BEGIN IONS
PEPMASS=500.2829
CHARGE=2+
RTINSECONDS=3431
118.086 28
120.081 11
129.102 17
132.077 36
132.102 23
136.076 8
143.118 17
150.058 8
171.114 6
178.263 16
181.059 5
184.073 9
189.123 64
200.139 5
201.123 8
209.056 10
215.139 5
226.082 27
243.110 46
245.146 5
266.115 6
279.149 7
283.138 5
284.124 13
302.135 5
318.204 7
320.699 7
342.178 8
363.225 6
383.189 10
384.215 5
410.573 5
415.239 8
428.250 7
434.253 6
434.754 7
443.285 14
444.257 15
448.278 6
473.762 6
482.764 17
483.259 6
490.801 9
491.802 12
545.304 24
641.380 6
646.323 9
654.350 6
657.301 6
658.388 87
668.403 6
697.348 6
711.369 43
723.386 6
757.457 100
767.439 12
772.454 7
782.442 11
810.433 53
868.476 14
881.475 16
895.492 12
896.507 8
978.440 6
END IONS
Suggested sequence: NQVLREAGL
Confidence in the match: 99%
Modified residues: none; Molecular formula: C42H74N14O14; Error: +0.4 ppm; Matched intensity: 40%; Backbone bonds with an ion: 5 of 8; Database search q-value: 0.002; From protein: N-alpha-acetyltransferase 15, NatA auxiliary subunit (NAA15, Q9BXJ9); Protein positions: 197-205; Organism: Homo sapiens; Residues whose order the peaks leave open: N1-Q2, R5-A7
Interpreted peaks: 757.457 y7; 658.388 y6; 189.123 y2; 243.110 b2; 226.082 b2-NH3; 545.304 y5; 132.102 y1; 342.178 b3; 434.253 y8-H2O 2+; 171.114 y2-H2O; 723.386 b6-NH3

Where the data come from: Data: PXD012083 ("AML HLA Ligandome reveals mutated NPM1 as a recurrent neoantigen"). In terms of species, the sample is from Homo sapiens. Sample details: clinical group: acute myeloid leukemia; extract: HLA-bound peptides (immunoprecipitation). The experiment did not involve protease digestion of the sample. Fragmented using HCD.